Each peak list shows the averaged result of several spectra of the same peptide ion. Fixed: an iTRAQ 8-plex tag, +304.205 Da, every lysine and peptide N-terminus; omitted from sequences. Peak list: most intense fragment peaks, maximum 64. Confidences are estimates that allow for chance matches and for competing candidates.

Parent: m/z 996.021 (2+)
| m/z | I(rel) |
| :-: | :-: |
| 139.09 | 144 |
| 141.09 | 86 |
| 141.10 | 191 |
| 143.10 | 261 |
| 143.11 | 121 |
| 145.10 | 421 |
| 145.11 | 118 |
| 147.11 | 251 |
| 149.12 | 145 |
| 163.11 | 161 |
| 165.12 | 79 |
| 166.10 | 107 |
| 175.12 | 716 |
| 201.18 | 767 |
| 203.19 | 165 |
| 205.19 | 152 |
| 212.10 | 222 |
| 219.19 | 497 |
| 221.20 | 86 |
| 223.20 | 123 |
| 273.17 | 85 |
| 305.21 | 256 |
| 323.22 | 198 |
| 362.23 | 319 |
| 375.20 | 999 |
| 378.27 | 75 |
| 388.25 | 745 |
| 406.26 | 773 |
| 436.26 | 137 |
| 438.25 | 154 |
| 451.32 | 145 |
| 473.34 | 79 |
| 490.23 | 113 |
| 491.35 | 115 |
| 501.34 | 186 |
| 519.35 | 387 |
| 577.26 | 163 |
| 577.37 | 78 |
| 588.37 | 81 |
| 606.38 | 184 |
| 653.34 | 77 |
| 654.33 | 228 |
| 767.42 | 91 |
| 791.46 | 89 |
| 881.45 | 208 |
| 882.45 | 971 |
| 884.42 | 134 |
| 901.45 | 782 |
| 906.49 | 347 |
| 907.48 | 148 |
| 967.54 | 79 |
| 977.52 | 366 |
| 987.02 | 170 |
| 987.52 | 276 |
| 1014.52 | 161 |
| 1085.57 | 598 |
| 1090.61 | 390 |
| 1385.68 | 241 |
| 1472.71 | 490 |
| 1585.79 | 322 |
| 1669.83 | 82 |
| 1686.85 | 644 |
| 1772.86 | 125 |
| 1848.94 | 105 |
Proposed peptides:
- TISGQDALPNISDAER	0.99
Source protein: Bifunctional aspartokinase/homoserine dehydrogenase 1 (thrA, P00561); Residues: 54-69; Organism: Escherichia coli; Residues whose order the peaks leave open: G4-Q5, P9-I11, A14-E15
Fragment assignments:
| m/z | ion |
|---|---|
| 375.20 | y3 |
| 901.45 | y8 |
| 406.26 | b1 |
| 175.12 | y1 |
| 1085.57 | y10 |
| 1472.71 | y14 |
| 1090.61 | b8 |
| 519.35 | b2 |
| 977.52 | b7 |
| 906.49 | b6 |
| 1585.79 | y15 |
| 987.52 | prec-NH3++ |
| 305.21 | intact tag |
| 1385.68 | y13 |
| 212.10 | int PN |
| 501.34 | b2-H2O |
| 606.38 | b3 |
| 987.02 | prec-H2O++ |
| 577.26 | y5 |
| 1014.52 | y9 |
| 907.48 | b6 M+1 |
| 884.42 | y8-NH3 |
| 491.35 | a2 |
| 490.23 | y4 |
| 791.46 | b5 |
| 588.37 | b3-H2O |
| 378.27 | a1 |

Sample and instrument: The sample was prepared from Escherichia coli. Acquired with HCD fragmentation.